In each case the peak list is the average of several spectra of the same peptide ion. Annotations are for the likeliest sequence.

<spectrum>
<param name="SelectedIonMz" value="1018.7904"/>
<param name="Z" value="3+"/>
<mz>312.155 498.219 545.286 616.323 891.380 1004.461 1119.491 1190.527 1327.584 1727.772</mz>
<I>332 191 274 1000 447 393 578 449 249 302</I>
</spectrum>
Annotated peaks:
mz,ion
545.286,y5
616.323,y6
891.380,y8
1004.461,y9
1119.491,y10
1190.527,y11
1327.584,y12
1727.772,b15
312.155,b3-H2O
498.219,b5-H2O
Potential peptides:
1. ESLADVSDSERYVFEHADIC[+57.0215]DAPAMAR 90%
PTMs: carbamidomethylation on C20
Chemical formula: C128H196N36O47S2
Calculated monoisotopic mass: 3053.3495 Da
Bond coverage: 7 of 26
Species: Escherichia coli
Order taken from the database: E1-E15, C20-D21, P23-R27

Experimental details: The sample material stems from Escherichia coli. Fragmentation by HCD.